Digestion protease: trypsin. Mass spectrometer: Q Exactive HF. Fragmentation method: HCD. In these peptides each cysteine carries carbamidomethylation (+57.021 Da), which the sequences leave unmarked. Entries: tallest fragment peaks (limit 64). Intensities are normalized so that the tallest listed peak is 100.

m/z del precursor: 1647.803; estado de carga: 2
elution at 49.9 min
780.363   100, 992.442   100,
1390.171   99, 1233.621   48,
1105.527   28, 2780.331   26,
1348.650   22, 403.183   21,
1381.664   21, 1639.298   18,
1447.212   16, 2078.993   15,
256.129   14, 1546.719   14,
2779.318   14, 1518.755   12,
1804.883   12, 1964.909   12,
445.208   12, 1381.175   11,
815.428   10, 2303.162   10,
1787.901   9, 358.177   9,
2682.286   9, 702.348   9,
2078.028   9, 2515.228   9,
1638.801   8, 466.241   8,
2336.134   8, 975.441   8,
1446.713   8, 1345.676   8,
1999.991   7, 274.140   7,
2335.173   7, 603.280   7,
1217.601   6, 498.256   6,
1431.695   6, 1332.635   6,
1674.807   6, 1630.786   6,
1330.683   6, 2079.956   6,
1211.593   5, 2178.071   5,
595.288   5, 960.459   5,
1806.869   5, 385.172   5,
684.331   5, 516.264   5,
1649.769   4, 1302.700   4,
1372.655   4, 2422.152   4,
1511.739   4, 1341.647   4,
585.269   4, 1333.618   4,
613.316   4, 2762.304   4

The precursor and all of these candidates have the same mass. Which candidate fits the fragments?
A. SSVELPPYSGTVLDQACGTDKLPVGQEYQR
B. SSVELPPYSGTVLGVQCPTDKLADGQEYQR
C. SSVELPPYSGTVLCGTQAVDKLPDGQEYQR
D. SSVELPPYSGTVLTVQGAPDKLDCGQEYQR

C, i.e. SSVELPPYSGTVLCGTQAVDKLPDGQEYQR. How many b and y ions does each candidate match? 21 for A, 21 for B, 26 for C and 21 for D.

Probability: 0.99
Fragment annotation: y3 at 466.241, y4 at 595.288, y6 at 780.363, y8 at 992.442, y9 at 1105.527, y10 at 1233.621, y11 at 1348.650, y13 at 1518.755, y16 at 1804.883, y17 at 1964.909, y22 at 2422.152, y22++ at 1211.593, y24 at 2682.286, y24++ at 1341.647, y25 at 2779.318, y25++ at 1390.171, y26++ at 1446.713, b3 at 274.140, b4 at 403.183, b5 at 516.264, b6 at 613.316, b9 at 960.459, b12 at 1217.601, b13 at 1330.683, b22 at 2303.162, b24 at 2515.228, y24-H2O++ at 1332.635, y25-NH3 at 2762.304, y25-H2O++ at 1381.175, y25-NH3++ at 1381.664, b3-H2O at 256.129, b4-H2O at 385.172, b5-H2O at 498.256, b16-H2O at 1630.786, a13 at 1302.700, prec-H2O++ at 1638.801, prec-NH3++ at 1639.298, int. PPY at 358.177, int. PPYS at 445.208, int. PPYSGT at 603.280, y26++ M+1 at 1447.212, y25 M+1 at 2780.331